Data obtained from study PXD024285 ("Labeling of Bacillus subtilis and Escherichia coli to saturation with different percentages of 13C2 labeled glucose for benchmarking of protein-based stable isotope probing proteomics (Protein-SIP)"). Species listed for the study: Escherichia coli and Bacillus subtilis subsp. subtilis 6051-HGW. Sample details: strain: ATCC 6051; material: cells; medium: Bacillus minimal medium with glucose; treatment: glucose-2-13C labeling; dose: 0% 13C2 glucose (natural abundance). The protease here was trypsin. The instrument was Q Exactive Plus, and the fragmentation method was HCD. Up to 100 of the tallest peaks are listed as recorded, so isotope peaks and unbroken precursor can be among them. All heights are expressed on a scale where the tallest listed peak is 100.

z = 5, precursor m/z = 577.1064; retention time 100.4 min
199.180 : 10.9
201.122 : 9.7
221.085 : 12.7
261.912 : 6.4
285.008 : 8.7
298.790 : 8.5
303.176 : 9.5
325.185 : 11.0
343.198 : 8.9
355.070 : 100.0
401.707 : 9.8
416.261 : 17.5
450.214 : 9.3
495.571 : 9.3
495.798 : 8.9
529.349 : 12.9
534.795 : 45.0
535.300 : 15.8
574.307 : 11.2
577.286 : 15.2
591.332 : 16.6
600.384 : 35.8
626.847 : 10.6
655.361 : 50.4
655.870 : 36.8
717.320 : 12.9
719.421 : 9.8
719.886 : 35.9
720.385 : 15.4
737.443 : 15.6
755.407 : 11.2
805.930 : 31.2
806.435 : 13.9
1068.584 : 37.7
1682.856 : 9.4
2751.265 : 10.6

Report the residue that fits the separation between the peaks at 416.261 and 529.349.
Observed difference: 113.088. Matching residue: leucine or isoleucine (L/I). Residue mass: 113.084.

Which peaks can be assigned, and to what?
303.176,y2
416.261,y3
529.349,y4
600.384,y5
737.443,y6
1068.584,y9
534.795,y9(2+)
591.332,y10(2+)
626.847,y11(2+)
655.361,y12(2+)
719.886,y13(2+)
755.407,y14(2+)
805.930,y15(2+)
717.320,b7
450.214,b9-18(2+)
1682.856,b17-18
201.122,IS internal
325.185,IQT-18 internal
343.198,IQT internal
535.300,y9(2+) isotope
720.385,y13(2+) isotope
806.435,y15(2+) isotope

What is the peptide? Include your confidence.
#1 SKNSQDGISLIQTAEGALTETHAILQR	99%

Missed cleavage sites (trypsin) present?
The number of missed sites is 1: after K2.

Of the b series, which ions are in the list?
b7.

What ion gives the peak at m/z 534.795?
Ion: y9(2+). m/z: 534.795. Corresponds to the last 9 residues (TETHAILQR), charge 2+.

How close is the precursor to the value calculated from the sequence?
Expected m/z 577.1061; deviation +0.5 ppm.